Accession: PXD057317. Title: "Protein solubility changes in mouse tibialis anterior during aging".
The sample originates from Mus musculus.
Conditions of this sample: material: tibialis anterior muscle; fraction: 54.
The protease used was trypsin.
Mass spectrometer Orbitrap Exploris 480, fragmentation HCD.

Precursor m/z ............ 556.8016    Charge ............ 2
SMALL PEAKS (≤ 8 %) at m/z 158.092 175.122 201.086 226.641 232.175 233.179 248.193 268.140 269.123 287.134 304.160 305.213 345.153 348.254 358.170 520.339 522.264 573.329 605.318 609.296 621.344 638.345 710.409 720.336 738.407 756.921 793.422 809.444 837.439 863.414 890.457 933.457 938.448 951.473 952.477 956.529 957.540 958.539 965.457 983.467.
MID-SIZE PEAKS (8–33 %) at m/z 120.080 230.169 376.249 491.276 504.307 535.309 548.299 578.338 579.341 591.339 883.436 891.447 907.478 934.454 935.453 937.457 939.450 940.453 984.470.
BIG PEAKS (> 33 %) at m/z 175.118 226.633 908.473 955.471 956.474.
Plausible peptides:
1. [TMTpro]-AQSFAER | near certain
Modified residues: a TMTpro tag on the N-terminus; Formula: C42[13C]7H78N12[15N]2O15; Matched intensity: 23%; Cleavages seen: 6 of 6; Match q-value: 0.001; Protein match: Phosphoribosyl pyrophosphate synthase-associated protein 2 (Prpsap2, Q8R574); Location: 196-202; Residues the ladder does not order: none
Assignments:
* 175.12 = y1
* 120.08 = F immonium
* 591.34 = b3
* 504.31 = b2
* 376.25 = b1
* 158.09 = y1-NH3
* 738.41 = b4
* 358.17 = y3-NH3
* 809.44 = b5
* 287.13 = y2-NH3
* 348.25 = a1
* 609.30 = y5
* 304.16 = y2
* 522.26 = y4
* 305.21 = cleaved tag
* 710.41 = a4
* 573.33 = b3-H2O